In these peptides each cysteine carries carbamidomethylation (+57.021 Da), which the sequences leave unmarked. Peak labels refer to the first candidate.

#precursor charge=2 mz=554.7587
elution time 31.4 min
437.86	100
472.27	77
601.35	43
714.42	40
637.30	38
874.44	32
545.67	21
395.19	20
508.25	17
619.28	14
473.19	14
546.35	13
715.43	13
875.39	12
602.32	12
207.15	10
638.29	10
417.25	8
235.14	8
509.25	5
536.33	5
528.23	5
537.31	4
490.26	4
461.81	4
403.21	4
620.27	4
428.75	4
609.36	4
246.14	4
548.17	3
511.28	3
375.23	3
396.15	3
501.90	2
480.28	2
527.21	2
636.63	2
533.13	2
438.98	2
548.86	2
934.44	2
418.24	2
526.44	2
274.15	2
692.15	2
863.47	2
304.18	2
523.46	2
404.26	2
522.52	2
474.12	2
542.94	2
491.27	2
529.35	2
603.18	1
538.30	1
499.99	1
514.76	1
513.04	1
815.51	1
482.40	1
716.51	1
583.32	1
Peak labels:
207.15,a2+
235.14,b2+
246.14,y2+
375.23,y3+
395.19,b3+
396.15,b3+ isotope
428.75,y7-H2O++
437.86,y7++
472.27,y4+
473.19,y4+ isotope
480.28,a4+
490.26,b4-H2O+
491.27,b4-H2O+ isotope
508.25,b4+
509.25,b4+ isotope
511.28,y8++
545.67,p-H2O++
601.35,y5+
602.32,y5+ isotope
609.36,a5+
619.28,b5-H2O+
637.30,b5+
638.29,b5+ isotope
714.42,y6+
715.43,y6+ isotope
874.44,y7+
875.39,y7+ isotope
Match: SFCLEPEAR
Confidence in the match: 0.99
Could also be: none found
Modified residues: only the fixed ones
Formula: C47H73N13O16S
Calculated monoisotopic mass: 1107.5019 Da
Precursor mass error: +0.9 ppm
Share of listed intensity explained: 84%
Cleavages seen: 7 of 8
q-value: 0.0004
Measured neutral mass: 1107.503 Da
Residues the ladder does not order: A8-R9

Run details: The sample: run type: standard; material: synthetic tryptic peptide pool. These are CID spectra acquired on Orbitrap Fusion ETD. Fragments were measured at unit resolution, so match them within 0.5 m/z. Origin: chemical peptide synthesis.